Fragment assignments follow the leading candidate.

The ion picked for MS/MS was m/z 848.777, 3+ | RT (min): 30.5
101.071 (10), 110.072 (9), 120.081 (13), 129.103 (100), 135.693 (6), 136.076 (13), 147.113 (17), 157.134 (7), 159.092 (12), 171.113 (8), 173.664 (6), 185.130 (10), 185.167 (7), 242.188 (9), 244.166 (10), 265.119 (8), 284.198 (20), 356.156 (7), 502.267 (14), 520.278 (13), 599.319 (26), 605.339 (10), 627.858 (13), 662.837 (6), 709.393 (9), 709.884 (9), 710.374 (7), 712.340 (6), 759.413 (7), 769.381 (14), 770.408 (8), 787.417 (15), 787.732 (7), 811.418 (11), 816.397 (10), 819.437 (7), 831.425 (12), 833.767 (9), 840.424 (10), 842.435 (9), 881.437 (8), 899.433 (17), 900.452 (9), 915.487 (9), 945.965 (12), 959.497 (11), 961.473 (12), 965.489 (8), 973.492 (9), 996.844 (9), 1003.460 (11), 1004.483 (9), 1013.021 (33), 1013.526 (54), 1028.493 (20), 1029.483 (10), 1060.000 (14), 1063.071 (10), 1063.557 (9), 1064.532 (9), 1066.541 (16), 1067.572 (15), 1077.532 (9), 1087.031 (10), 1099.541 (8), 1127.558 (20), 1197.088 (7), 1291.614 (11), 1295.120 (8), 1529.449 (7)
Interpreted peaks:
110.072: imm. H
120.081: imm. F
129.103: y1-H2O
136.076: imm. Y
147.113: y1
157.134: a2
159.092: imm. W
185.130: b2
242.188: internal LK
244.166: y2
356.156: internal PGSN
502.267: y5
599.319: y6
627.858: b11²⁺
709.393: b12²⁺
816.397: y15²⁺
842.435: y8
881.437: y9-H2O
899.433: y9
945.965: y17²⁺
973.492: b17²⁺
1003.460: y18²⁺
1013.021: b18-H2O²⁺
1013.526: b18-NH3²⁺
1028.493: y10
1060.000: y19²⁺
1127.558: y11
Match: IALKLDKMGFHYVEGGWPGSNPK - secure, 99%
PTMs: none
Share of listed intensity explained: 54%
Bond coverage: 14 of 22
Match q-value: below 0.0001
Protein: Citramalate synthase (SAMN02745219_01096, A0A1M6E4K7)
Residues: 30-52

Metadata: Organism(s): Desulfofundulus sp. TPOSR. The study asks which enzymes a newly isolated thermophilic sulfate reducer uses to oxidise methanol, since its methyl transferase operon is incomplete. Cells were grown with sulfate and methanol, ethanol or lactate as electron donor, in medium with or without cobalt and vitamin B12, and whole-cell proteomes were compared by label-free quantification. Conditions of this sample: strain: TPOSR (DSM 110707); genome: GCF_011393055.1; material: cells; treatment: lactate (20 mM) as electron donor; time: mid-exponential phase. The digestion used trypsin. Spectra were recorded on Orbitrap Exploris 480 using HCD fragmentation.